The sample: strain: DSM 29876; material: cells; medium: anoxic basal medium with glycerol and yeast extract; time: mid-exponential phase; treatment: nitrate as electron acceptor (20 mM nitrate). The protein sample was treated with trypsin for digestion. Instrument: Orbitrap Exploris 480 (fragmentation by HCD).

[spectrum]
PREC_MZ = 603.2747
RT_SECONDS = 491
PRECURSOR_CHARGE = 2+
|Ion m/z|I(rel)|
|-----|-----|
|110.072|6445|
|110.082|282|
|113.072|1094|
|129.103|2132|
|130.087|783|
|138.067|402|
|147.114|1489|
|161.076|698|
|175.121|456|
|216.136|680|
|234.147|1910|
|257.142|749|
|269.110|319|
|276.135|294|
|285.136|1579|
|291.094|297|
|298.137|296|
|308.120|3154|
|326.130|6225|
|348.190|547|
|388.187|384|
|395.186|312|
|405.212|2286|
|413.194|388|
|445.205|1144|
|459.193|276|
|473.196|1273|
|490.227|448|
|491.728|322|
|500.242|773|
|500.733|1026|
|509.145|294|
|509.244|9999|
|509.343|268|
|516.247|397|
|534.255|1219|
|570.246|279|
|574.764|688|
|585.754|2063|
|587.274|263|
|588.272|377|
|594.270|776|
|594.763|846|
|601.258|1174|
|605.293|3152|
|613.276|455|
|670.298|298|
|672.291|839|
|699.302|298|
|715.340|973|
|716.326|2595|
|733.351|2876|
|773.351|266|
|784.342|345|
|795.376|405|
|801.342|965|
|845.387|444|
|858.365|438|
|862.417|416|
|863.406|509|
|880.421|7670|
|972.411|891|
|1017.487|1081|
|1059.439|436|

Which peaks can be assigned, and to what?
- 110.072: imm(H)
- 129.103: y1-H2O
- 130.087: y1-NH3
- 147.114: y1
- 161.076: a2
- 216.136: y2-H2O
- 234.147: y2
- 257.142: int HF-CO
- 269.110: int MH
- 276.135: int FQ
- 285.136: int HF
- 298.137: a3
- 308.120: b3-H2O
- 326.130: b3
- 348.190: y3
- 388.187: y4-NH3
- 405.212: y4
- 413.194: int HFQ
- 445.205: a4
- 473.196: b4
- 500.242: y9-H2O(2+)
- 500.733: y9-NH3(2+)
- 509.244: y9(2+)
- 516.247: y5-H2O
- 534.255: y5
- 574.764: y10(2+)
- 588.272: y6-NH3
- 594.270: p-H2O(2+)
- 594.763: p-NH3(2+)
- 601.258: b5
- 605.293: y6
- 672.291: b6
- 715.340: y7-H2O
- 716.326: y7-NH3
- 733.351: y7
- 801.342: b7
- 858.365: b8
- 862.417: y8-H2O
- 880.421: y8
- 972.411: b9
- 1017.487: y9
- 1059.439: b10

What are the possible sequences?
GMHFQAEGNSK (99%)

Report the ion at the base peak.
The signal at m/z 509.244 corresponds to y9(2+), namely the last 9 residues (HFQAEGNSK), charge 2+.

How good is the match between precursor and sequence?
The calculated value is m/z 603.2720, and the resulting error is +4.4 ppm.

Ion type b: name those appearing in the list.
b3, b4, b5, b6, b7, b8, b9 and b10.

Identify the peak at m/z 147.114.
Assignment for m/z 147.114: y1, i.e. the last residue (K), charge 1+.